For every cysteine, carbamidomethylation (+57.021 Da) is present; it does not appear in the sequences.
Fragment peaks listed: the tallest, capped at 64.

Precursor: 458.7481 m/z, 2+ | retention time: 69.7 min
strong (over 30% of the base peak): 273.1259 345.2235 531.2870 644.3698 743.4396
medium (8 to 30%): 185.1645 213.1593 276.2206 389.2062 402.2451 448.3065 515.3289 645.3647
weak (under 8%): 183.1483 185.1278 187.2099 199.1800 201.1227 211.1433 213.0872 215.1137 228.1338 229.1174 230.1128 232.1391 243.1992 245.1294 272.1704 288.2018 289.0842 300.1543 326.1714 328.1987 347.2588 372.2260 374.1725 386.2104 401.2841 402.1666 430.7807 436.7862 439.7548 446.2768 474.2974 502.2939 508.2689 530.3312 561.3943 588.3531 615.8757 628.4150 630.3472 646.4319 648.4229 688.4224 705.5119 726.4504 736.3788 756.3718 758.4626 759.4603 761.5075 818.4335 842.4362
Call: [Acetyl]-MVLADLGR - 0.98
Precursor mass error: -3.4 ppm
Cleavages seen: 5 of 7
Source protein: Signal recognition particle subunit SRP54 (SRP54, P61011)
Position in protein: 1-8
Precursor neutral mass: 915.482 Da
Order not fixed by the main ion series: A4-D5, G7-R8
Identified fragments: 185.1278 [int LA], 185.1645 [int VL-CO], 201.1227 [int DL-CO], 213.1593 [int VL], 215.1137 [y2-NH3], 229.1174 [int DL], 232.1391 [y2], 245.1294 [a2], 273.1259 [b2], 300.1543 [int LAD], 328.1987 [y3-NH3], 345.2235 [y3], 372.2260 [y7++], 386.2104 [b3], 531.2870 [y5], 644.3698 [y6], 743.4396 [y7]

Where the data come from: The origin of the sample is Homo sapiens. Conditions of this sample: strain: BT-474; material: cultured breast cancer cells; extract: full proteome, hydrophilic strong anion exchange fractionation; fraction: 5. Proteins were subjected to digestion with trypsin. Fragmentation type: HCD.